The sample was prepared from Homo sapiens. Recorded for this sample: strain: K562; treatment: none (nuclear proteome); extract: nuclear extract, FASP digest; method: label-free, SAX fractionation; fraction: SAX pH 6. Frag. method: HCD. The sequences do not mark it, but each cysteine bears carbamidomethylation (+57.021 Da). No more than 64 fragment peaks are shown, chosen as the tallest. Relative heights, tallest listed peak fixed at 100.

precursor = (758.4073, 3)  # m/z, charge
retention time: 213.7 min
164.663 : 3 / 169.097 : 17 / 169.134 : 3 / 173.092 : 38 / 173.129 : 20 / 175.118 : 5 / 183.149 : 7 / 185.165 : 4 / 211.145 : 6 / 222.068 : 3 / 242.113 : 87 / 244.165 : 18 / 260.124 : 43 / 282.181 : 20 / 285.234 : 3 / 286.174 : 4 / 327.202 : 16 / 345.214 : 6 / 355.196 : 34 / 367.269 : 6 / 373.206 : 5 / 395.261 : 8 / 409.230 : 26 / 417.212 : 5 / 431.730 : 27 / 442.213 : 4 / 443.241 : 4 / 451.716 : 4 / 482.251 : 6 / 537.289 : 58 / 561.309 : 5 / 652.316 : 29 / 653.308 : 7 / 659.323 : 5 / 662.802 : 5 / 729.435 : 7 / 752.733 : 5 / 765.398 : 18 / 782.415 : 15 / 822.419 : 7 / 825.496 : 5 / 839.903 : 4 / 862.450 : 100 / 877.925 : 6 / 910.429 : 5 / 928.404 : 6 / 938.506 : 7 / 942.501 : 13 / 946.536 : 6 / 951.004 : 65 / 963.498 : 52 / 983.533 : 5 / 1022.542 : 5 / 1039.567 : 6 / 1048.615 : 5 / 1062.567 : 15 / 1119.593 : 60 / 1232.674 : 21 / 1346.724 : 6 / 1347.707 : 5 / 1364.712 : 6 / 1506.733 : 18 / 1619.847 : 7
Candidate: TASIPALLCNLGVTPIDGAPHR
How sure: very high
Mods: only the fixed ones; Calculated mass: 2272.1998 Da; Precursor error: +0.1 ppm; Explained intensity: 78%; From protein: DNA-directed RNA polymerase I subunit RPA2 (POLR1B, Q9H9Y6); Protein positions: 527-548; Protein's organism: Homo sapiens; Observed mass: 2272.200 Da; Residues whose order the peaks leave open: T1-A2, P5-L7, G18-A19, P20-H21
Ion assignments: y1 at 175.118, y3 at 409.230, y5 at 537.289, y6 at 652.316, y7 at 765.398, y8 at 862.450, y8²⁺ at 431.730, y9 at 963.498, y9²⁺ at 482.251, y10 at 1062.567, y11 at 1119.593, y12 at 1232.674, y13 at 1346.724, y14 at 1506.733, y15 at 1619.847, y18²⁺ at 951.004, b2 at 173.092, b3 at 260.124, b4 at 373.206, y18-NH3²⁺ at 942.501, b3-H2O at 242.113, b4-H2O at 355.196, a4 at 345.214, precursor-NH3³⁺ at 752.733, int. PA at 169.097, int. IP-CO at 183.149, int. IP at 211.145, int. IPA at 282.181